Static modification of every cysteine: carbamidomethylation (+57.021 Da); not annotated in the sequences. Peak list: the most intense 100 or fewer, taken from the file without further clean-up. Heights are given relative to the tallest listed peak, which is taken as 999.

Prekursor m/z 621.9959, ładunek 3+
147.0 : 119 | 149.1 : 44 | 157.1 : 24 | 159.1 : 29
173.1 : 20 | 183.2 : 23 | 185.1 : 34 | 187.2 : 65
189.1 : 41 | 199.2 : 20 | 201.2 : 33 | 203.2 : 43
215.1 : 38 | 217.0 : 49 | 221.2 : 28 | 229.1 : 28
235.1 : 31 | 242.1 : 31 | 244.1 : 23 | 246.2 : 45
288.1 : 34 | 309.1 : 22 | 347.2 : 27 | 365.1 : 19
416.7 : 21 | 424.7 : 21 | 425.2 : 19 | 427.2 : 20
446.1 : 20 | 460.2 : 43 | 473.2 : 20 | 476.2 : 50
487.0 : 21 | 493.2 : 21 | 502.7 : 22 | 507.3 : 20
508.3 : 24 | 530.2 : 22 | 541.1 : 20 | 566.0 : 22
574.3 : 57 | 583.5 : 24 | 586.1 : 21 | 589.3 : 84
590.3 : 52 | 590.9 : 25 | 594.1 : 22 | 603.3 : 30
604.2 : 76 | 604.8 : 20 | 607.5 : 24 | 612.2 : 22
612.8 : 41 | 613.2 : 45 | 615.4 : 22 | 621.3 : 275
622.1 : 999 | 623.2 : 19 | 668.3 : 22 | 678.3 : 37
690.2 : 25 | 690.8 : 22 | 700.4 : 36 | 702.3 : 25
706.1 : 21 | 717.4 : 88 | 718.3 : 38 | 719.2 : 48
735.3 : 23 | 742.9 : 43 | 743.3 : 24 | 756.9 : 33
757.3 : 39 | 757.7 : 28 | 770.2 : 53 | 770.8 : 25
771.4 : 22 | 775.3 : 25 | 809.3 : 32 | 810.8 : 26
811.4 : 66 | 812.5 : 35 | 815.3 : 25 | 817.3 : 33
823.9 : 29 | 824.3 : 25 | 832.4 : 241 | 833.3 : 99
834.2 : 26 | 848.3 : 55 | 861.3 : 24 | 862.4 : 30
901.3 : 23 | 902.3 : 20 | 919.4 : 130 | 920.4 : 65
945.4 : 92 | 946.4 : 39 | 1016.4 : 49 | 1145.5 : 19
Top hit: LKNAYEEALDQLETVK [high]
Modified residues: none | Formula: C82H134N20O29 | Monoisotopic mass: 1862.9626 Da | Error: +1.8 ppm | Bond coverage: 12 of 15 | Source protein: Myosin-3 (Myh3, P13541) | Organism: Mus musculus | Precursor neutral mass: 1862.966 Da | Order not fixed by the main ion series: L1-K2, N3-A4, Y5-E6
Matched peaks: [(147.0, "y1"), (246.2, "y2"), (347.2, "y3"), (476.2, "y4"), (589.3, "y5"), (717.4, "y6"), (832.4, "y7"), (945.4, "y8"), (473.2, "y8^2"), (1016.4, "y9"), (1145.5, "y10"), (242.1, "b2"), (427.2, "b4"), (848.3, "b7"), (424.7, "b7^2"), (919.4, "b8"), (460.2, "b8^2"), (574.3, "b10^2"), (229.1, "y2-NH3"), (702.3, "b6-NH3"), (718.3, "y6 M+1"), (833.3, "y7 M+1"), (920.4, "b8 M+1"), (946.4, "y8 M+1")]

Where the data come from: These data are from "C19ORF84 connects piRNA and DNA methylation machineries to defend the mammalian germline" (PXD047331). Species of origin: Mus musculus. Peptides were generated by digestion with trypsin. Acquisition: HCD on Orbitrap Fusion Lumos. MS2 resolution: low (0.5 m/z tolerance).